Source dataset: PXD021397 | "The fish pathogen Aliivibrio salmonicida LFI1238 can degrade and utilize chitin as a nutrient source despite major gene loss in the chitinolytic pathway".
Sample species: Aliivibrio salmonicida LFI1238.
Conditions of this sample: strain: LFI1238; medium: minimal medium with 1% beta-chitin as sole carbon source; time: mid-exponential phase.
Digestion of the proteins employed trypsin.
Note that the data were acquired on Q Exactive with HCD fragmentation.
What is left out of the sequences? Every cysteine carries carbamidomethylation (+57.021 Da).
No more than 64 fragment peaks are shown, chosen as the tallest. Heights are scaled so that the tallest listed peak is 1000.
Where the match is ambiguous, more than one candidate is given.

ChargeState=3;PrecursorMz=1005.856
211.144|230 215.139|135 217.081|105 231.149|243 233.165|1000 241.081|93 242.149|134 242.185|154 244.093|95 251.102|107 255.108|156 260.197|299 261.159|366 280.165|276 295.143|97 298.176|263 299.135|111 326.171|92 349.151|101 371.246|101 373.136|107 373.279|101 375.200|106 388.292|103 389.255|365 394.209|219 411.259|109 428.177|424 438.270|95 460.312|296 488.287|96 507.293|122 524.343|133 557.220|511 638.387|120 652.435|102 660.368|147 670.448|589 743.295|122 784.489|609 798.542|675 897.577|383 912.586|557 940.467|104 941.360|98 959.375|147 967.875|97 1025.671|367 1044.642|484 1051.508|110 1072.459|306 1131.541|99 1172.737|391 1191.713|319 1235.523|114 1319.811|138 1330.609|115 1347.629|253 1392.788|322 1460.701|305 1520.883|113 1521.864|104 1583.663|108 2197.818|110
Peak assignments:
a(2): 233.165
b(2): 261.159
internal-PLS-H2O: 280.165
internal-PLS: 298.176
internal-PSN: 299.135
internal-SNF: 349.151
internal-NEE: 373.136
internal-FIN: 375.200
y(3): 388.292
internal-PLSL: 411.259
internal-PSNE: 428.177
internal-INPL: 438.270
internal-PLSLL: 524.343
internal-PSNEE: 557.220
internal-PLSLLK: 652.435
internal-PSNEEW: 743.295
y(7): 798.542
y(8): 912.586
y(9): 1025.671
y(10): 1172.737
y(11): 1319.811
y(13): 1520.883
Best hit: IFPSNEEWSELYSNFFINPLSLLKK (85%)
Formula: C144H211N31O40
Calculated monoisotopic mass: 3014.5430 Da
From protein: Short chain dehydrogenase (VSAL_p840_70, B6ET41)
Protein positions: 89-113
Taxon: Aliivibrio salmonicida